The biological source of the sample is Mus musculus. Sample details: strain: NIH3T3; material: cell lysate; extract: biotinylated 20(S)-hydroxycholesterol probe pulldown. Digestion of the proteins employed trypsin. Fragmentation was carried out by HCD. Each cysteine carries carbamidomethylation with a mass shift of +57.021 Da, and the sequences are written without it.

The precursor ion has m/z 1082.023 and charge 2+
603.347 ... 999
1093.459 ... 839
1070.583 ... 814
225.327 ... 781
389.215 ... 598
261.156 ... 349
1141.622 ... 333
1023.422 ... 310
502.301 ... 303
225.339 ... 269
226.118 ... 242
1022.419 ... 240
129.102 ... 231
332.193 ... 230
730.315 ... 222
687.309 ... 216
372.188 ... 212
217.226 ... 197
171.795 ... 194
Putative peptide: (carb)-LFSSHDYEAPQEITLGANK [less likely, 30%]; else none of these [more likely than not, 70%]
Explained peaks: 261.156 is y2+ | 332.193 is y3+ | 389.215 is y4+ | 502.301 is y5+ | 603.347 is y6+ | 1070.583 is y10+ | 1141.622 is y11+ | 730.315 is b6+ | 1022.419 is b8+ | 1093.459 is b9+ | 372.188 is y4-NH3+ | 129.102 is a1+ | 226.118 is internal PQ